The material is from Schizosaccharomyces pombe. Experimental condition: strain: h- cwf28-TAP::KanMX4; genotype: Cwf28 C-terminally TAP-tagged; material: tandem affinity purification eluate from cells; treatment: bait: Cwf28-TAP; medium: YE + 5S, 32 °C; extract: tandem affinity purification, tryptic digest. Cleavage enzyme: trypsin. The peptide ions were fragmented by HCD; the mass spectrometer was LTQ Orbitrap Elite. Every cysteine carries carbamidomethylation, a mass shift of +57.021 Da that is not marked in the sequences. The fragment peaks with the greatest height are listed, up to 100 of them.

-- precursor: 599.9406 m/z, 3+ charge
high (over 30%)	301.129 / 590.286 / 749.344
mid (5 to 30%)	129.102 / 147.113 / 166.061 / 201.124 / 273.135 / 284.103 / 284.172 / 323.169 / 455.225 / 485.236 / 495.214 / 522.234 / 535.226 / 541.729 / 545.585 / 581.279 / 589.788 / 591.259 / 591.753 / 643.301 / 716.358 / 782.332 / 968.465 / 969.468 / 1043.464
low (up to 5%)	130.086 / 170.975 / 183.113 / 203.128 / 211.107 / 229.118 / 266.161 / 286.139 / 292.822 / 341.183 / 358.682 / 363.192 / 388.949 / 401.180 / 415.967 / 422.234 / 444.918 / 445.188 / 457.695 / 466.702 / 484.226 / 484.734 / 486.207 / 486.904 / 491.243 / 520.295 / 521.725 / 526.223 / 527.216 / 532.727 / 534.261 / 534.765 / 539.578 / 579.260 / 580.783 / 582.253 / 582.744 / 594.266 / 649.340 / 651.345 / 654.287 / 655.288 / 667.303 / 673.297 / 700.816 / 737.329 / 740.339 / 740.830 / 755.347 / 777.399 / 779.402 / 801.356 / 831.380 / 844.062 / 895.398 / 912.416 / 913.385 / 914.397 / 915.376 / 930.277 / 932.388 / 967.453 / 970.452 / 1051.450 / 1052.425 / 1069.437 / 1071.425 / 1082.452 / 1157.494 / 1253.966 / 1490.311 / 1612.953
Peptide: YHPDKNPDDPQGASEK (99%)
Mass error: +1.9 ppm
Intensity explained: 50%
Protein: Uncharacterized J domain-containing protein C4H3.01 (SPAC4H3.01, Q10209)
Residues: 35-50
Taxon: Schizosaccharomyces pombe
Neutral mass: 1796.800 Da
Peak identities: 129.102 y1-H2O; 130.086 y1-NH3; 147.113 y1; 273.135 a2; 301.129 b2; 341.183 internal-PDK; 358.682 y7++; 363.192 y3; 455.225 internal-PDKN; 491.243 y5; 522.234 y10++; 532.727 b9-H2O++; 541.729 b9++; 545.585 y15+++; 579.260 y11++; 594.266 prec-NH3+++; 643.301 y12++; 654.287 b11++; 667.303 internal-PDKNPD; 700.816 y13++; 716.358 y7; 737.329 b6-H2O; 740.339 y14-H2O++; 740.830 y14-NH3++; 749.344 y14++; 755.347 b6; 831.380 y8; 1043.464 y10; 1082.452 b9; 1157.494 y11